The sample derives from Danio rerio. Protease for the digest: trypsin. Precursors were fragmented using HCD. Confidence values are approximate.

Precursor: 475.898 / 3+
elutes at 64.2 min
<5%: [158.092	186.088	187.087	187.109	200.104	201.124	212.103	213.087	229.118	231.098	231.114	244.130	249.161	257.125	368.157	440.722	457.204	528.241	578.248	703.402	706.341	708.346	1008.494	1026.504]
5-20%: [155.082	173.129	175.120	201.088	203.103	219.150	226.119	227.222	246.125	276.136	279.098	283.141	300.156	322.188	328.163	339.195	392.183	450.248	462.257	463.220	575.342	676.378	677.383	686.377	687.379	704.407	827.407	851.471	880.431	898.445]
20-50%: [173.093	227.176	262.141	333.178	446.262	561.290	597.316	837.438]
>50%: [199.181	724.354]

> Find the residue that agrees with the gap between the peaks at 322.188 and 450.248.
Gap: 128.060 | Match: glutamine (Q) | Residue mass: 128.059

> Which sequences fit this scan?
AEAGAGAATEFQFR, high, 99%

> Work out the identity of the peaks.
- 158.09: y1-NH3
- 173.09: a2
- 175.12: y1
- 186.09: internal GAG
- 200.10: internal AGA
- 201.09: b2
- 244.13: a3
- 257.13: internal AGAG
- 322.19: y2
- 440.72: y7-H2O++
- 450.25: y3
- 457.20: b6
- 528.24: b7
- 597.32: y4
- 708.35: y5-H2O
- 827.41: y6
- 880.43: y7-H2O
- 898.45: y7
- 1008.49: y9-H2O
- 1026.50: y9
Probably mixed in: LLYDLADK, charge 2, m/z 475.76; its peaks: b2 227.18, y2 262.14, y3 333.18, y4 446.26, y5 561.29, y6 724.35, y7 837.44